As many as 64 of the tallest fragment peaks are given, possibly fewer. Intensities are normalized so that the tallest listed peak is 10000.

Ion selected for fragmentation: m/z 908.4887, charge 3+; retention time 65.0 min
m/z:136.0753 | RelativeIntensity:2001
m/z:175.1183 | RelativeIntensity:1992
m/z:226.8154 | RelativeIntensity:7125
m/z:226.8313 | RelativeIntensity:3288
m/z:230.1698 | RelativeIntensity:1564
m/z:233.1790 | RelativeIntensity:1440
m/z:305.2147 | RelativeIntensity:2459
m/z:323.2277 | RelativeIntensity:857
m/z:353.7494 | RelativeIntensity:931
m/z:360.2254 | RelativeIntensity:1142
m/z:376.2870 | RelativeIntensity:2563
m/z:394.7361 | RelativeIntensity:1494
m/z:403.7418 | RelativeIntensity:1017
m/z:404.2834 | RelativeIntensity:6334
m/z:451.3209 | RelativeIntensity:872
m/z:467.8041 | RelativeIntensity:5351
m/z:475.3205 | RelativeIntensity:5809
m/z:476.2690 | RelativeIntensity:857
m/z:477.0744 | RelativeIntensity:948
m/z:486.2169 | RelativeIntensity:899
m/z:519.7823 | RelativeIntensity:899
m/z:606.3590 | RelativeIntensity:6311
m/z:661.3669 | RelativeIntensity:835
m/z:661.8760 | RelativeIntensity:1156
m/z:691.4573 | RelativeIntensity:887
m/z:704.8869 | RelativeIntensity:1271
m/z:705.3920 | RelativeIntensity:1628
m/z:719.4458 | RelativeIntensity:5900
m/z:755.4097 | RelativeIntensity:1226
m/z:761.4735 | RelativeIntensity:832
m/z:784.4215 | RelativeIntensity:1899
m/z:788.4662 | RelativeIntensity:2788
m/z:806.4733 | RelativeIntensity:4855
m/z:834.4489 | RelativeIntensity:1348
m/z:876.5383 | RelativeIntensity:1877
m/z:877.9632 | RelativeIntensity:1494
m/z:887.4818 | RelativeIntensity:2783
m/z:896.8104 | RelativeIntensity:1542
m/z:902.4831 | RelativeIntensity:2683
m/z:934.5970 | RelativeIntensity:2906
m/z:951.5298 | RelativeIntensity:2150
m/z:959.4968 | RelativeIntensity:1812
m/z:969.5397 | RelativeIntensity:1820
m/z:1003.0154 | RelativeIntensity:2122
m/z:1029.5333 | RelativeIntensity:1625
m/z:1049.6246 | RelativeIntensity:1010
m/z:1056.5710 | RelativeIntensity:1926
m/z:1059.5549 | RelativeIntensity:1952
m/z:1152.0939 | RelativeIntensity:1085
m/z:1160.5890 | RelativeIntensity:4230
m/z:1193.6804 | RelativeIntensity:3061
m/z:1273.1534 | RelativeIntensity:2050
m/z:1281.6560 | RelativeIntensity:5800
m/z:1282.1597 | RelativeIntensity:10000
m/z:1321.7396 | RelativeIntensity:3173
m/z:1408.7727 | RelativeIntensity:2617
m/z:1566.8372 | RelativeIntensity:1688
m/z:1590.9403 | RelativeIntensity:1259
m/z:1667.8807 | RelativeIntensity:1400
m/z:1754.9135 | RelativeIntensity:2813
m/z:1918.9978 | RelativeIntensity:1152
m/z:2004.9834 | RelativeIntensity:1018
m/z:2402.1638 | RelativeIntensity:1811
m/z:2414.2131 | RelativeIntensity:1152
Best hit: (tmtpro)-VAMLSYSTGTSGAGSDVEK(tmtpro)VR
Match probability: 0.99
PTMs: a TMTpro tag on the N-terminus and a TMTpro tag on K19 | Elemental formula: C104[13C]14H197N27[15N]4O39S | Intensity explained: 61% | Bonds covered: 16 of 20 | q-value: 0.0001 | Measured neutral mass: 2722.444 Da
Annotated peaks:
m/z:136.0753 | RelativeIntensity:2001 | annotation:immonium Y
m/z:175.1183 | RelativeIntensity:1992 | annotation:y1
m/z:226.8154 | RelativeIntensity:7125 | annotation:?
m/z:226.8313 | RelativeIntensity:3288 | annotation:?
m/z:230.1698 | RelativeIntensity:1564 | annotation:?
m/z:233.1790 | RelativeIntensity:1440 | annotation:?
m/z:305.2147 | RelativeIntensity:2459 | annotation:whole tag
m/z:323.2277 | RelativeIntensity:857 | annotation:?
m/z:353.7494 | RelativeIntensity:931 | annotation:y3^2
m/z:360.2254 | RelativeIntensity:1142 | annotation:?
m/z:376.2870 | RelativeIntensity:2563 | annotation:a1
m/z:394.7361 | RelativeIntensity:1494 | annotation:?
m/z:403.7418 | RelativeIntensity:1017 | annotation:?
m/z:404.2834 | RelativeIntensity:6334 | annotation:b1
m/z:451.3209 | RelativeIntensity:872 | annotation:?
m/z:467.8041 | RelativeIntensity:5351 | annotation:y5^2
m/z:475.3205 | RelativeIntensity:5809 | annotation:b2
m/z:476.2690 | RelativeIntensity:857 | annotation:?
m/z:477.0744 | RelativeIntensity:948 | annotation:?
m/z:486.2169 | RelativeIntensity:899 | annotation:?
m/z:519.7823 | RelativeIntensity:899 | annotation:?
m/z:606.3590 | RelativeIntensity:6311 | annotation:b3
m/z:661.3669 | RelativeIntensity:835 | annotation:y10^2
m/z:661.8760 | RelativeIntensity:1156 | annotation:?
m/z:691.4573 | RelativeIntensity:887 | annotation:?
m/z:704.8869 | RelativeIntensity:1271 | annotation:y11^2
m/z:705.3920 | RelativeIntensity:1628 | annotation:y11^2 13C
m/z:719.4458 | RelativeIntensity:5900 | annotation:b4
m/z:755.4097 | RelativeIntensity:1226 | annotation:y12^2
m/z:761.4735 | RelativeIntensity:832 | annotation:?
m/z:784.4215 | RelativeIntensity:1899 | annotation:?
m/z:788.4662 | RelativeIntensity:2788 | annotation:b5-H2O
m/z:806.4733 | RelativeIntensity:4855 | annotation:b5
m/z:834.4489 | RelativeIntensity:1348 | annotation:y14^2
m/z:876.5383 | RelativeIntensity:1877 | annotation:?
m/z:877.9632 | RelativeIntensity:1494 | annotation:y15^2
m/z:887.4818 | RelativeIntensity:2783 | annotation:?
m/z:896.8104 | RelativeIntensity:1542 | annotation:?
m/z:902.4831 | RelativeIntensity:2683 | annotation:parent-H2O^3
m/z:934.5970 | RelativeIntensity:2906 | annotation:y5
m/z:951.5298 | RelativeIntensity:2150 | annotation:b6-H2O
m/z:959.4968 | RelativeIntensity:1812 | annotation:y16^2
m/z:969.5397 | RelativeIntensity:1820 | annotation:b6
m/z:1003.0154 | RelativeIntensity:2122 | annotation:y17^2
m/z:1029.5333 | RelativeIntensity:1625 | annotation:?
m/z:1049.6246 | RelativeIntensity:1010 | annotation:y6
m/z:1056.5710 | RelativeIntensity:1926 | annotation:b7
m/z:1059.5549 | RelativeIntensity:1952 | annotation:y18^2
m/z:1152.0939 | RelativeIntensity:1085 | annotation:y20-NH3^2
m/z:1160.5890 | RelativeIntensity:4230 | annotation:y20^2
m/z:1193.6804 | RelativeIntensity:3061 | annotation:y8
m/z:1273.1534 | RelativeIntensity:2050 | annotation:?
m/z:1281.6560 | RelativeIntensity:5800 | annotation:?
m/z:1282.1597 | RelativeIntensity:10000 | annotation:?
m/z:1321.7396 | RelativeIntensity:3173 | annotation:y10
m/z:1408.7727 | RelativeIntensity:2617 | annotation:y11
m/z:1566.8372 | RelativeIntensity:1688 | annotation:y13
m/z:1590.9403 | RelativeIntensity:1259 | annotation:?
m/z:1667.8807 | RelativeIntensity:1400 | annotation:y14
m/z:1754.9135 | RelativeIntensity:2813 | annotation:y15
m/z:1918.9978 | RelativeIntensity:1152 | annotation:?
m/z:2004.9834 | RelativeIntensity:1018 | annotation:?
m/z:2402.1638 | RelativeIntensity:1811 | annotation:?
m/z:2414.2131 | RelativeIntensity:1152 | annotation:?

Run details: Protease used: trypsin. The mass spectrometer used for acquisition was Orbitrap Fusion Lumos.